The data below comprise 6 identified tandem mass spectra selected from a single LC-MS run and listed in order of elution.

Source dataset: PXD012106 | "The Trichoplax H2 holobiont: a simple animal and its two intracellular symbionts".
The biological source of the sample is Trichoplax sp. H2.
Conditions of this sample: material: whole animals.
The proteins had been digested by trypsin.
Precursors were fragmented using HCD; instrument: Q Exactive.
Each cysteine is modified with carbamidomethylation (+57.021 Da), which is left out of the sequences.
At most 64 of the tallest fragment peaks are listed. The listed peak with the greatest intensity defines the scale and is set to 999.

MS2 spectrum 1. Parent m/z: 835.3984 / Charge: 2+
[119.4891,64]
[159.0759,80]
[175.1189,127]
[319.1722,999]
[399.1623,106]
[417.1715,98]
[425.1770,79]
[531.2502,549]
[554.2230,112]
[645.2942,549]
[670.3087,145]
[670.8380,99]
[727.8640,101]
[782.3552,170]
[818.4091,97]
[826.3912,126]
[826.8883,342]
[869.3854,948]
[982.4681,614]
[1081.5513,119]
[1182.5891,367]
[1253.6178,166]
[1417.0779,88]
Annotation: 159.0759 -> b2 | 175.1189 -> y1 | 319.1722 -> y3 | 399.1623 -> b5-H2O | 417.1715 -> b5 | 531.2502 -> y5 | 645.2942 -> y6 | 670.3087 -> b8-H2O | 670.8380 -> y13++ | 727.8640 -> y14++ | 782.3552 -> y7 | 826.3912 -> prec-H2O++ | 826.8883 -> prec-NH3++ | 869.3854 -> y8 | 982.4681 -> y9 | 1081.5513 -> y10 | 1182.5891 -> y11 | 1253.6178 -> y12
Leading candidate: ASGNSATVISHNPDSGR (99%)
Formula: C66H108N24O27; Mass error: +0.4 ppm

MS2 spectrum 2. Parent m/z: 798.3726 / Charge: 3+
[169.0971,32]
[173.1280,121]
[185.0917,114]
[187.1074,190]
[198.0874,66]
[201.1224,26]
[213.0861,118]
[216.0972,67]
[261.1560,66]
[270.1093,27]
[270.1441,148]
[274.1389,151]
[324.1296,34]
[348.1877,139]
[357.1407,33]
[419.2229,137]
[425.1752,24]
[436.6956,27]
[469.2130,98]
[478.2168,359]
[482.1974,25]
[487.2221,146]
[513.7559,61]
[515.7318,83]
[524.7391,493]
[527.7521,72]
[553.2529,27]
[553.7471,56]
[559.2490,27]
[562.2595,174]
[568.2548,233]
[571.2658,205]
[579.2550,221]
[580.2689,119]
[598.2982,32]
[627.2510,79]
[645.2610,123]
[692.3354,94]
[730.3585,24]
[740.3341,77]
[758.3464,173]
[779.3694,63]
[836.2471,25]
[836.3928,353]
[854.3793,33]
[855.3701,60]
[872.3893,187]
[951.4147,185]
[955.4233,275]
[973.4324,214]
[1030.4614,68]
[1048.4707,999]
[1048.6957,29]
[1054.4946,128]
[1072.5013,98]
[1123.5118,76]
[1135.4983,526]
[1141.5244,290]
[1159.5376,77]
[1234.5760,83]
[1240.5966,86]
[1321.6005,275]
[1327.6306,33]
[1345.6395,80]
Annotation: 173.1280 -> internal TV-CO | 185.0917 -> internal SP | 187.1074 -> y2-NH3 | 198.0874 -> internal NT-H2O | 201.1224 -> internal TV | 213.0861 -> internal PD | 216.0972 -> internal NT | 261.1560 -> y3 | 270.1093 -> internal PDG | 274.1389 -> internal SVS | 324.1296 -> b3 | 348.1877 -> y4 | 357.1407 -> internal SPDG | 419.2229 -> y5 | 425.1752 -> b4 | 436.6956 -> b8++ | 478.2168 -> b9-H2O++ | 482.1974 -> b5 | 487.2221 -> b9++ | 515.7318 -> y11-H2O++ | 524.7391 -> y11++ | 527.7521 -> b10-H2O++ | 559.2490 -> y12-H2O++ | 568.2548 -> y12++ | 571.2658 -> b11-H2O++ | 579.2550 -> y6 | 580.2689 -> b11++ | 627.2510 -> b6-H2O | 645.2610 -> b6 | 692.3354 -> y7 | 740.3341 -> b7-H2O | 758.3464 -> b7 | 779.3694 -> y8 | 836.3928 -> y9 | 854.3793 -> b8-H2O | 855.3701 -> b8-NH3 | 872.3893 -> b8 | 951.4147 -> y10 | 955.4233 -> b9-H2O | 973.4324 -> b9 | 1030.4614 -> y11-H2O | 1048.4707 -> y11 | 1054.4946 -> b10-H2O | 1072.5013 -> b10 | 1135.4983 -> y12 | 1141.5244 -> b11-H2O | 1159.5376 -> b11 | 1234.5760 -> y13 | 1240.5966 -> b12-H2O | 1321.6005 -> y14 | 1327.6306 -> b13-H2O | 1345.6395 -> b13
Leading candidate: EGHTGYLNTVSVSPDGSLCASGGK (99%)
Formula: C99H157N29O38S; Mass error: -0.2 ppm

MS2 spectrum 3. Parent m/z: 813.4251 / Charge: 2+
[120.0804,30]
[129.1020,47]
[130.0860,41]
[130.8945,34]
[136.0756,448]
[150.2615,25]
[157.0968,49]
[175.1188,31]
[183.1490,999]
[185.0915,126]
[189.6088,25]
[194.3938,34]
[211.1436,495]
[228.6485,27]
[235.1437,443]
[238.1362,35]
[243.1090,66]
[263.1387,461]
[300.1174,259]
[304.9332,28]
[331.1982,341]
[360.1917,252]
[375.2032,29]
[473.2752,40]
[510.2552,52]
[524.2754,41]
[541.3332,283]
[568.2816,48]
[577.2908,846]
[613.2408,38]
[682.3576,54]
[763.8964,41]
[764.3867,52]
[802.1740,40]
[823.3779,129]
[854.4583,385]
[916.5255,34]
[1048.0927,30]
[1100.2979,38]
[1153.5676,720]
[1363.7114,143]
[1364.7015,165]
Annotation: 129.1020 -> y1-H2O | 130.0860 -> y1-NH3 | 136.0756 -> imm Y | 157.0968 -> internal PS-CO | 183.1490 -> internal PL-CO | 185.0915 -> internal PS | 211.1436 -> internal PL | 235.1437 -> a2 | 263.1387 -> b2 | 300.1174 -> internal PSD | 331.1982 -> y3 | 360.1917 -> b3 | 473.2752 -> b4 | 510.2552 -> internal PLPSD | 541.3332 -> y5 | 568.2816 -> y11-H2O++ | 577.2908 -> y11++ | 682.3576 -> y13++ | 763.8964 -> y14++ | 854.4583 -> y8 | 1153.5676 -> y11 | 1363.7114 -> y13
Leading candidate: VYPLPSDPSEPLPSK (99%)
Formula: C75H116N16O24; Mass error: +0.5 ppm

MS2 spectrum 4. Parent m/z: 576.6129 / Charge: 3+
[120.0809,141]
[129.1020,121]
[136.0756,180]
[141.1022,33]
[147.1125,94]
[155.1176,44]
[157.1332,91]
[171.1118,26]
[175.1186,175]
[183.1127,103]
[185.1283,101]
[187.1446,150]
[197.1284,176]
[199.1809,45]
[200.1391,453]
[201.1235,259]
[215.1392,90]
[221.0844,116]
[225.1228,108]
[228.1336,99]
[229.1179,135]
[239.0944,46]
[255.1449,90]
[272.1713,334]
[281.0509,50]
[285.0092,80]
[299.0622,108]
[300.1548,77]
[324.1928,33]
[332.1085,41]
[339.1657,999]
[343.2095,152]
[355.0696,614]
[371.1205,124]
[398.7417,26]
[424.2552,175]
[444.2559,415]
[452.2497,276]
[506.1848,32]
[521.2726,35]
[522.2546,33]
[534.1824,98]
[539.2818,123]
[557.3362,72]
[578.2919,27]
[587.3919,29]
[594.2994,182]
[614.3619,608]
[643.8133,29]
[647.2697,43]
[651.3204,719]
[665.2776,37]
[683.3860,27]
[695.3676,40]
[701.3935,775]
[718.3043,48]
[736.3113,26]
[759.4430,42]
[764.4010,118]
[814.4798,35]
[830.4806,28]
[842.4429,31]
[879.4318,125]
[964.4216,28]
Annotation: 120.0809 -> imm F | 136.0756 -> imm Y | 175.1186 -> y1 | 228.1336 -> internal IGG | 300.1548 -> internal ALD | 371.1205 -> b4-H2O | 534.1824 -> b5-H2O | 594.2994 -> y5 | 647.2697 -> b6-H2O | 651.3204 -> y6 | 665.2776 -> b6 | 718.3043 -> b7-H2O | 736.3113 -> b7 | 764.4010 -> y7 | 879.4318 -> y8 | 964.4216 -> b9
Leading candidate: ESGDYLALDIGGTNFR (90%)
Formula: C75H114N20O27; Mass error: +0.4 ppm

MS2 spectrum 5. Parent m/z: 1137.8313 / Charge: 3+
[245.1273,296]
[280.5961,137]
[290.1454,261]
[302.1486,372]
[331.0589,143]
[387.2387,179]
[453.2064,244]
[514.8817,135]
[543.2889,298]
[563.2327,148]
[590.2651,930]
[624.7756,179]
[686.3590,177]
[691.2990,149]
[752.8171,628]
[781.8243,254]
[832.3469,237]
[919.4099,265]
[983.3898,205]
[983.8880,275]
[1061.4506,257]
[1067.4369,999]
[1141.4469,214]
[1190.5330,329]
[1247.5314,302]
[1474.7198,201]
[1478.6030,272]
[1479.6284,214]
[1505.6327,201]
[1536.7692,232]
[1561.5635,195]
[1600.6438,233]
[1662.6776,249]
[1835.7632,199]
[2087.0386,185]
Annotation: 290.1454 -> y2 | 302.1486 -> internal PFG | 453.2064 -> y3 | 543.2889 -> internal PFGLQ | 590.2651 -> y4 | 752.8171 -> y12++ | 983.3898 -> y17++ | 983.8880 -> y17++ iso1 | 1190.5330 -> y9 | 1247.5314 -> y10 | 1662.6776 -> y14
Leading candidate: VLPFGLQDNFWEMGDTGPCGPCTEIHYDR (90%)
Formula: C150H215N39O47S3; Mass error: -2.2 ppm

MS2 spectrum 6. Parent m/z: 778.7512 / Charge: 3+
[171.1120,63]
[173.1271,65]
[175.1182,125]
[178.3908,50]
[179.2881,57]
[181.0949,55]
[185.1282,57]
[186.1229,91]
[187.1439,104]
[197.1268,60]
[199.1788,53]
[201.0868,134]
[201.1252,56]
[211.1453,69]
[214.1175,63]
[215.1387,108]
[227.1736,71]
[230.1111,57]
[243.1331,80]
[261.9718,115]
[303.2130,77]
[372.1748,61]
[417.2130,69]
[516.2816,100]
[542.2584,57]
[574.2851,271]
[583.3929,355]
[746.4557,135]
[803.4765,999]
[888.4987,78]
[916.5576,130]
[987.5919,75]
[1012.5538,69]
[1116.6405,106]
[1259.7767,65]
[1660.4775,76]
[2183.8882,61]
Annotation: 171.1120 -> b2 | 175.1182 -> y1 | 185.1282 -> internal AI | 197.1268 -> internal PV | 201.0868 -> internal EA | 417.2130 -> b4-H2O | 516.2816 -> b5-H2O | 583.3929 -> y5 | 746.4557 -> y6 | 803.4765 -> y7 | 916.5576 -> y8 | 987.5919 -> y9 | 1116.6405 -> y10
Leading candidate: VAYTVDEAINAAEALGYPVLVR (90%)
Formula: C106H168N26O33; Mass error: +2.2 ppm